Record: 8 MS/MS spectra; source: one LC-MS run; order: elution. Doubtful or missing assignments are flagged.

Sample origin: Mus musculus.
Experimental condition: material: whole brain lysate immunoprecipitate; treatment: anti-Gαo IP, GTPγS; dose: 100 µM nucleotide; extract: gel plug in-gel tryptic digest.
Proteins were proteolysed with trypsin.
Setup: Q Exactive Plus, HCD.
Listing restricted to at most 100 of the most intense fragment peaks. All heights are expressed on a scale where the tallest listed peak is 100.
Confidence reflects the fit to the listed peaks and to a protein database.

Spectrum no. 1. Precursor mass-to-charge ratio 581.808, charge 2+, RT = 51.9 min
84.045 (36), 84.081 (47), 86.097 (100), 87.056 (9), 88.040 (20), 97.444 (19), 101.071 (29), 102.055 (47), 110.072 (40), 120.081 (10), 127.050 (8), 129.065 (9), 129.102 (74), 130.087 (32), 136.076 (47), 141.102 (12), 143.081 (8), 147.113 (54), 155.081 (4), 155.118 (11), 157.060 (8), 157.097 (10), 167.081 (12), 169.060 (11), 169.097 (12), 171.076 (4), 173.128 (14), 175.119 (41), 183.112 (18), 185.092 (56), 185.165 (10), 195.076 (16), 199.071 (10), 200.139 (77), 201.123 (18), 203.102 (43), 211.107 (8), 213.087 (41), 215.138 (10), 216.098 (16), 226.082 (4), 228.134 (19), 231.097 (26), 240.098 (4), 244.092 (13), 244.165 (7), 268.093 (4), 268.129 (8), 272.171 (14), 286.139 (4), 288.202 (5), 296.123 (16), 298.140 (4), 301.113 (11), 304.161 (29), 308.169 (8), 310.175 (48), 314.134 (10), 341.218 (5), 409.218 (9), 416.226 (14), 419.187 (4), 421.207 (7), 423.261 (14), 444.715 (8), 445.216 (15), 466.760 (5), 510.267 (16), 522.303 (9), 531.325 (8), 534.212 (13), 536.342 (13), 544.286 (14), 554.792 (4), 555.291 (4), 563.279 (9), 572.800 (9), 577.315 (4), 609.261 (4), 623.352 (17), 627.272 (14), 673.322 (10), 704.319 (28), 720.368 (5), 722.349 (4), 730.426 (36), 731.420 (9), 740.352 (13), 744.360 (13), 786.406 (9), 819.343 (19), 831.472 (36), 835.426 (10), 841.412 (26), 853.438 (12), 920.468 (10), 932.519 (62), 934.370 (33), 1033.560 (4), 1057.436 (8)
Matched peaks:
147.113,y1 +K
310.175,y2 +Y
423.261,y3 +I
536.342,y4 +L
730.426,y6 +GH
831.472,y7 +T
932.519,y8 +T
466.760,y8++
1033.560,y9 +T
231.097,b2 +[Acetyl]-ST
627.272,b6
314.134,b6++
740.352,b7 +L
853.438,b8 +I
129.102,y1-H2O
130.087,y1-NH3
213.087,b2-H2O
609.261,b6-H2O
722.349,b7-H2O
835.426,b8-H2O
102.055,a1
203.102,a2
572.800,precursor-H2O++
308.169,int(GHL)
409.218,int(TGHL)
84.081,imm K-NH3
86.097,imm L/I
110.072,imm H
136.076,imm Y
Call: [Acetyl]-STTTGHLIYK
Confidence: highly likely
Chemical formula: C52H83N13O17
Order not shown by the fragments: G5-H6

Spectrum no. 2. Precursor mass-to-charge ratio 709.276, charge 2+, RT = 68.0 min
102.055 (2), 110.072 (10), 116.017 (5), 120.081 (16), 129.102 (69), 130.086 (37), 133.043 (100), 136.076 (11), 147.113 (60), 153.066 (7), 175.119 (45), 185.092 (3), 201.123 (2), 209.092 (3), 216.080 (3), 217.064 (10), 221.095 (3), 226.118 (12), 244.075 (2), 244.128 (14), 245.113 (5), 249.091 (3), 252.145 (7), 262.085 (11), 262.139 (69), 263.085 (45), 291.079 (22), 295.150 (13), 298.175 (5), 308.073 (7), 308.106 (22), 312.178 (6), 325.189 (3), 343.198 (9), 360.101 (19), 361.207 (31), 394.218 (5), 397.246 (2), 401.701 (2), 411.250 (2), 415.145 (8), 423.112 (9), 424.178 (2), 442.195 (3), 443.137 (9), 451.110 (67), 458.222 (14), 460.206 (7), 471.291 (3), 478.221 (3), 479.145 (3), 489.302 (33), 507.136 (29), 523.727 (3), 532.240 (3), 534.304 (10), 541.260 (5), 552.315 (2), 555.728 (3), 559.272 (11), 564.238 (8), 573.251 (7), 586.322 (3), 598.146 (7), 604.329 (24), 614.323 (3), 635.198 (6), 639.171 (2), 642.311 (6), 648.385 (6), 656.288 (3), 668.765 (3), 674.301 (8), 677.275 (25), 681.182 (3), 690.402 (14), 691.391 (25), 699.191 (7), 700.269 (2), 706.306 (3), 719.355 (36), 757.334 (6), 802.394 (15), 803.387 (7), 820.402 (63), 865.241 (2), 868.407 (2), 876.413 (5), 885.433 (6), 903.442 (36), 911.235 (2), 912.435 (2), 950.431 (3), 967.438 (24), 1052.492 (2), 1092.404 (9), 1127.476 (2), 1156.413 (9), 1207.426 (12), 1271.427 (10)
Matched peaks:
147.113,y1 +K
262.139,y2 +D
361.207,y3 +V
489.302,y4 +K
604.329,y5 +D
719.355,y6 +D
820.402,y7 +T
967.438,y8 +M[Oxidation]
1127.476,y9 +C[Carbamidomethyl]
564.238,y9++
291.079,b2 +C[Pyro-carbamidomethyl]F
451.110,b3 +C[Carbamidomethyl]
598.146,b4 +M[Oxidation]
699.191,b5 +T
1156.413,b9
1271.427,b10 +D
129.102,y1-H2O
130.086,y1-NH3
244.128,y2-H2O
245.113,y2-NH3
343.198,y3-H2O
471.291,y4-H2O
586.322,y5-H2O
802.394,y7-H2O
401.701,y7-H2O++
903.442,y8-CH4SO
532.240,y9-CH4SO++
555.728,y9-NH3++
635.198,b5-CH4SO
681.182,b5-H2O
865.241,b7-CH4SO
911.235,b7-H2O
1092.404,b9-CH4SO
116.017,a1
263.085,a2
423.112,a3
677.275,precursor-CH4SO++
700.269,precursor-H2O++
221.095,int(M[Oxidation]T-CO)
249.091,int(M[Oxidation]T)
308.073,int(C[Carbamidomethyl]M[Oxidation])
308.106,int(FC[Carbamidomethyl])
458.222,int(DDKV)
460.206,int(TDDK)
479.145,int(M[Oxidation]TDD)
120.081,imm F
133.043,imm C(cam)
Call: C[Pyro-carbamidomethyl]FC[Carbamidomethyl]M[Oxidation]TDDKVDK
Confidence: more likely than not

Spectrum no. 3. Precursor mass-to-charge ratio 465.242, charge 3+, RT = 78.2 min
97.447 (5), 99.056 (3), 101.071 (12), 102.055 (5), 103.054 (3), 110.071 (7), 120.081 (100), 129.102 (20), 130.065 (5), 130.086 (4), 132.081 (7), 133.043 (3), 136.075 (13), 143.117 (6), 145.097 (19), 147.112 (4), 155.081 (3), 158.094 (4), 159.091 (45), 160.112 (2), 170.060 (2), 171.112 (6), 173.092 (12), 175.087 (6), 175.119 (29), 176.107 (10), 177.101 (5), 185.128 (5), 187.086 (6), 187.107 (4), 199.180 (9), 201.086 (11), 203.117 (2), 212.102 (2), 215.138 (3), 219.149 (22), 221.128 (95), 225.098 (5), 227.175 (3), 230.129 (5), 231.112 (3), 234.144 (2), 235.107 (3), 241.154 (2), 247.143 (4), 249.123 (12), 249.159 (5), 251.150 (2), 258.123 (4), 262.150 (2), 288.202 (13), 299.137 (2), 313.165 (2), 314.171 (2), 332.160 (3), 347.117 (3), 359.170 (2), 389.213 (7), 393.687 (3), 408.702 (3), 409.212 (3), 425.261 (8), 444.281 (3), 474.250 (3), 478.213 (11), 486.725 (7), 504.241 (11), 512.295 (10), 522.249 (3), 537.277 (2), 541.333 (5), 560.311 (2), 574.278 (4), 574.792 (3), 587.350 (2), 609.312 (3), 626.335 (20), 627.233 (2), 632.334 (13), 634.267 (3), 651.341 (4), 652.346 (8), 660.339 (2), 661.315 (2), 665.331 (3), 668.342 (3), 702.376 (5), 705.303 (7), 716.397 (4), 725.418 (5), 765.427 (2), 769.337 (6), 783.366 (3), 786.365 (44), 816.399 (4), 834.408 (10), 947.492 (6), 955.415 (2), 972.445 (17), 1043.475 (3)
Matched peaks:
175.119,y1 +R
389.213,y3 +VD
504.241,y4 +D
632.334,y5 +K
834.408,y6 +W[Oxidation]
947.492,y7 +L
474.250,y7++
247.143,b2 +FV
560.311,b5 +AEL
158.094,y1-NH3
816.399,y6-H2O
408.702,y6-H2O++
219.149,a2
314.171,int(AEL)
102.055,imm E
120.081,imm F
159.091,imm W
Call: FVAELW[Oxidation]KDVDR
Confidence: more likely than not

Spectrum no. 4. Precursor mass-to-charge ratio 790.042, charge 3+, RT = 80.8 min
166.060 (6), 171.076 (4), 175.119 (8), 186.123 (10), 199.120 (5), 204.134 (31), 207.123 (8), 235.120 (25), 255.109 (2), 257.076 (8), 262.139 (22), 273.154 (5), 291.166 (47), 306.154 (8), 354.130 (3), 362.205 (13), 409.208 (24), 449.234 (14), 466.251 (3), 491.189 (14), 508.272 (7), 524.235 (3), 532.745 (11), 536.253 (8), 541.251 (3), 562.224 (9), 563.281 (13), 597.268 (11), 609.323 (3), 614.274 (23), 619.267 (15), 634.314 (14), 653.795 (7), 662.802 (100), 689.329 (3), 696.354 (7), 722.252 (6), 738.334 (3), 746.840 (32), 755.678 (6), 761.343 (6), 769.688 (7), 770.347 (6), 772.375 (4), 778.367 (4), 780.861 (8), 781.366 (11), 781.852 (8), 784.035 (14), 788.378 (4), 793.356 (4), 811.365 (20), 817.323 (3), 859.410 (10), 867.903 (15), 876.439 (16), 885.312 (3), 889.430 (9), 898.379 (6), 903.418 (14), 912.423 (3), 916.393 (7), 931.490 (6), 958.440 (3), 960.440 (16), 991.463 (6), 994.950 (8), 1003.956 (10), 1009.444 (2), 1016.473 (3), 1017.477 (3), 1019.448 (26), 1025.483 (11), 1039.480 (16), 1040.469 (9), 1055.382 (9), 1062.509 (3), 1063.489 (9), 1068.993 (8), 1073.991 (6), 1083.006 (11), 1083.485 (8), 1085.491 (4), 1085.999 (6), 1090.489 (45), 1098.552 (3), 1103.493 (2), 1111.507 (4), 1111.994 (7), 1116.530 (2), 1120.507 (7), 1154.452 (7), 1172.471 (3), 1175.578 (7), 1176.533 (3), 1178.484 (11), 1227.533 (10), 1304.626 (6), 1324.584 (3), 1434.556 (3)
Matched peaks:
204.134,y2 +GK
291.166,y3 +S
362.205,y4 +A
449.234,y5 +S
563.281,y6 +N
634.314,y7 +A
876.439,y9 +EI
991.463,y10 +D
1062.509,y11 +A
1175.578,y12 +L
1304.626,y13 +E
788.378,y15++ +RD
1085.491,y20++
199.120,b1 +[Acetyl]-R
536.253,b4 +HAE
793.356,b6 +QE
532.745,b8++ +RD
597.268,b9++ +E
689.329,b11++ +LA
746.840,b12++ +D
811.365,b13++ +E
867.903,b14++ +I
903.418,b15++ +A
960.440,b16++ +N
1003.956,b17++ +S
1039.480,b18++ +A
1083.006,b19++ +S
1111.507,b20++ +G
186.123,y2-H2O
273.154,y3-H2O
859.410,y9-NH3
524.235,b8-NH3++
738.334,b12-NH3++
994.950,b17-H2O++
1073.991,b19-H2O++
784.035,precursor-H2O+++
1085.999,y20++ isotope
Call: [Acetyl]-RHAEQERDELADEIANSASGK
Confidence: about even

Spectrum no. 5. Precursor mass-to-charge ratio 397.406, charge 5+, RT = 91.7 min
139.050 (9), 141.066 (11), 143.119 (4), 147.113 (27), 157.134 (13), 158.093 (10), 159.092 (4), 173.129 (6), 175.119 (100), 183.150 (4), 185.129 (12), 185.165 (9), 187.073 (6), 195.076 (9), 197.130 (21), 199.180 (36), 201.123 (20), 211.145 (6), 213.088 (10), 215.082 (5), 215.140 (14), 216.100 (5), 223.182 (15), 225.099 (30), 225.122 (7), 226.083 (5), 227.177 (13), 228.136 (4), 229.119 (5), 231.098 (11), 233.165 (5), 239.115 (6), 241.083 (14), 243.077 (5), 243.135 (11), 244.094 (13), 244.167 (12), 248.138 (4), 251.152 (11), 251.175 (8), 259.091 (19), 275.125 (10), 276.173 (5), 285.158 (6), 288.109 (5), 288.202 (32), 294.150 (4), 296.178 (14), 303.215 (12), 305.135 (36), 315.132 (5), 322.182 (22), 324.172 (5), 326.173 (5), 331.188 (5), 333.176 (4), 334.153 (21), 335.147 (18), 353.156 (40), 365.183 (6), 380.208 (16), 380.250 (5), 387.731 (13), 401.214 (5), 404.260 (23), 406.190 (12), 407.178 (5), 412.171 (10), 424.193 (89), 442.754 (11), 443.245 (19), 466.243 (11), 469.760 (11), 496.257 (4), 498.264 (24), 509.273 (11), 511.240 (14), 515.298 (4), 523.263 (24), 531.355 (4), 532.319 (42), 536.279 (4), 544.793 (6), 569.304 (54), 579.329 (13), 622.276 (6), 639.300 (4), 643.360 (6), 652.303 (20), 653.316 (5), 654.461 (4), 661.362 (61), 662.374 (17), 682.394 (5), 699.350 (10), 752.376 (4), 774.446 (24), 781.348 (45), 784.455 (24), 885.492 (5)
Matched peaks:
175.119,y1 +R
303.215,y2 +K
404.260,y3 +T
532.319,y4 +Q
661.362,y5 +E
331.188,y5++
774.446,y6 +L
387.731,y6++
509.273,y8++ +DQ
544.793,y9++ +A
225.099,b2 +HS
353.156,b3 +Q
424.193,b4 +A
523.263,b5 +V
652.303,b6 +E
781.348,b7 +E
158.093,y1-NH3
515.298,y4-NH3
643.360,y5-H2O
322.182,y5-H2O++
885.492,y7-NH3
442.754,y7-H2O++
443.245,y7-NH3++
536.279,y9-NH3++
335.147,b3-H2O
406.190,b4-H2O
496.257,precursor++++
157.134,int(LA-CO)
185.129,int(LA)
187.073,int(AD)
201.123,int(VE-CO)
215.140,int(EL-CO)
216.100,int(SQ)
225.122,int(EL-H2O)
229.119,int(VE)
231.098,int(EE-CO)
241.083,int(EE-H2O)
243.135,int(EL)
244.094,int(DQ)
259.091,int(EE)
315.132,int(ADQ)
Call: HSQAVEELADQLEQTKR as its M+1 isotope
Confidence: almost certain
Chemical formula: C82H136N26O31
Protein: Myosin-9 (Myh9, Q8VDD5)
Order not shown by the fragments: H1-S2, D10-Q11

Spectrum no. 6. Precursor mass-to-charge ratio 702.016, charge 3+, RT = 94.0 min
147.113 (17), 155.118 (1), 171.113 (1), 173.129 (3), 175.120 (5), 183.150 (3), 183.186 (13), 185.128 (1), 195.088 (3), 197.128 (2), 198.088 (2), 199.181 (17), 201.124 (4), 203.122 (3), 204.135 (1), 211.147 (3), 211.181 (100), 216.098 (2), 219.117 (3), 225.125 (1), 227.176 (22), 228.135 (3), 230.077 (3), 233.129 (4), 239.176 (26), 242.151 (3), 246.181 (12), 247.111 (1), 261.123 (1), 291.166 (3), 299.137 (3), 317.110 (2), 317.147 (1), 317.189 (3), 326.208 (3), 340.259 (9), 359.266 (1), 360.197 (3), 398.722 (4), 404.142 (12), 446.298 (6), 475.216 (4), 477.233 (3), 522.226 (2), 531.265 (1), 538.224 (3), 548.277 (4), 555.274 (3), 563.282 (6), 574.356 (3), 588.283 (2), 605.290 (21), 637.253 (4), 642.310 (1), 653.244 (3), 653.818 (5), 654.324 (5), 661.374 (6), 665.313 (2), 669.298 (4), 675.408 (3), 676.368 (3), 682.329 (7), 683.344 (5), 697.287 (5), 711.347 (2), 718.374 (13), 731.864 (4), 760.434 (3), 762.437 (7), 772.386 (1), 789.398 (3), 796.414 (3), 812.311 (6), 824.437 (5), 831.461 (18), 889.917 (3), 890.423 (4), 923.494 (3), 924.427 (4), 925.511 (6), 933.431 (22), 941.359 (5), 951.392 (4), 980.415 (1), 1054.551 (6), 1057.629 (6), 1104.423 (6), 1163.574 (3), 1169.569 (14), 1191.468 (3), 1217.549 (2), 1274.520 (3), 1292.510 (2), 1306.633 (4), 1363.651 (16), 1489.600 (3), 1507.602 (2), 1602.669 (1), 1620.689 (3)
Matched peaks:
147.113,y1 +K
246.181,y2 +V
359.266,y3 +L
446.298,y4 +S
574.356,y5 +Q
675.408,y6 +T
762.437,y7 +S
1054.551,y9 +EY
1169.569,y10 +D
1306.633,y11 +H
653.818,y11++
1363.651,y12 +G
682.329,y12++
731.864,y13++ +V
889.917,y16++ +SND
933.431,y17++ +S
239.176,b2 +[Delta:H(2)C(2)]-IV
326.208,b3 +S
642.310,b6 +SND
924.427,y17-H2O++
211.181,a2
173.129,int(SL-CO)
195.088,int(GH)
198.088,int(QS-H2O)
201.124,int(SL)
216.098,int(QS)
230.077,int(ND)
299.137,int(STQ-H2O)
317.110,int(SND)
317.147,int(STQ)
404.142,int(SSND)
654.324,y11++ isotope
890.423,y16++ isotope
Call: [Delta:H(2)C(2)]-IVSSNDVGHDEYSTQSLVK
Confidence: more likely than not

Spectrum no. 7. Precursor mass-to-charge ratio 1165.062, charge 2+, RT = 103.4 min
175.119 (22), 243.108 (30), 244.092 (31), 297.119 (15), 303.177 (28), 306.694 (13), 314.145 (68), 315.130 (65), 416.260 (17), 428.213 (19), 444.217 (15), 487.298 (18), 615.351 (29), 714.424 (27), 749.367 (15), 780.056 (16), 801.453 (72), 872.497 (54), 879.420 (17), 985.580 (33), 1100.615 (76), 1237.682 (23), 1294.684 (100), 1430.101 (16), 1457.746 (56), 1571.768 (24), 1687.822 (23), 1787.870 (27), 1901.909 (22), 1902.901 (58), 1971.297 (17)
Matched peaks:
175.119,y1 +R
303.177,y2 +Q
416.260,y3 +L
487.298,y4 +A
615.351,y5 +Q
714.424,y6 +V
801.453,y7 +S
872.497,y8 +A
985.580,y9 +L
1100.615,y10 +D
1237.682,y11 +H
1294.684,y12 +G
1457.746,y13 +Y
1571.768,y14 +N
1787.870,y16 +TD
1901.909,y17 +N
244.092,b2 +NQ[Deamidated]
315.130,b3 +A
428.213,b4 +L
297.119,b3-H2O
Call: NQ[Deamidated]ALNTDNYGHDLASVQALQR
Confidence: about even
Also possible: N[Deamidated]QALNTDNYGHDLASVQALQR - about even; NQALN[Deamidated]TDNYGHDLASVQALQR - less likely
Too few site-determining ions to place the modification firmly.
Protein: Spectrin alpha chain, non-erythrocytic 1 (Sptan1, P16546)

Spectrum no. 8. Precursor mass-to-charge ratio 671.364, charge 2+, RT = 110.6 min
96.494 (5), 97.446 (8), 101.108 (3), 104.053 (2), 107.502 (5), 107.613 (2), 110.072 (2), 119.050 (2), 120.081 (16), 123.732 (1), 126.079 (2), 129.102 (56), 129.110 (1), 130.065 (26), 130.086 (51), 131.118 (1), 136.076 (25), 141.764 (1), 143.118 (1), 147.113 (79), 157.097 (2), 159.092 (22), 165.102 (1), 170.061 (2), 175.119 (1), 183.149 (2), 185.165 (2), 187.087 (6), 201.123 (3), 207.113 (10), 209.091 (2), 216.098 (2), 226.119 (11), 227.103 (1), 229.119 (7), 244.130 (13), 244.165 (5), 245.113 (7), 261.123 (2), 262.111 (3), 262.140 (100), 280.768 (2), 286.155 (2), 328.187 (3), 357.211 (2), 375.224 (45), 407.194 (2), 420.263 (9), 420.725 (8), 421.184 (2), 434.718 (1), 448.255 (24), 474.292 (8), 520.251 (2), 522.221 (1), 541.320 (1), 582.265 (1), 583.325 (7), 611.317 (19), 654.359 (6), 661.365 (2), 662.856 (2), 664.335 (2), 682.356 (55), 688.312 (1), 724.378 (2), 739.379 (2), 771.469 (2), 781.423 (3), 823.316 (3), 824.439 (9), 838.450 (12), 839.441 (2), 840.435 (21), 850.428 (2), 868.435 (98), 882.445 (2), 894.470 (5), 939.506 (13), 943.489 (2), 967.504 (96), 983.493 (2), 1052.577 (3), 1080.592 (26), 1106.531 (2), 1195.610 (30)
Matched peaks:
147.113,y1 +K
262.140,y2 +D
375.224,y3 +L
474.292,y4 +V
894.470,y7 +YAW
448.255,b4
611.317,b5 +Y
682.356,b6 +A
868.435,b7 +W
434.718,b7++
967.504,b8 +V
1080.592,b9 +L
1195.610,b10 +D
129.102,y1-H2O
130.086,y1-NH3
244.130,y2-H2O
245.113,y2-NH3
357.211,y3-H2O
850.428,b7-H2O
420.263,a4
583.325,a5
654.359,a6
840.435,a7
939.506,a8
662.856,precursor-NH3++
201.123,int(LD-CO)
229.119,int(LD)
286.155,int(WV)
328.187,int(VLD)
421.184,int(YAW)
520.251,int(YAWV)
101.108,imm K
120.081,imm F
136.076,imm Y
159.092,imm W
Call: GSFK[Dimethyl]YAWVLDK
Confidence: highly likely
Chemical formula: C66H96N14O16
Order not shown by the fragments: G1-K4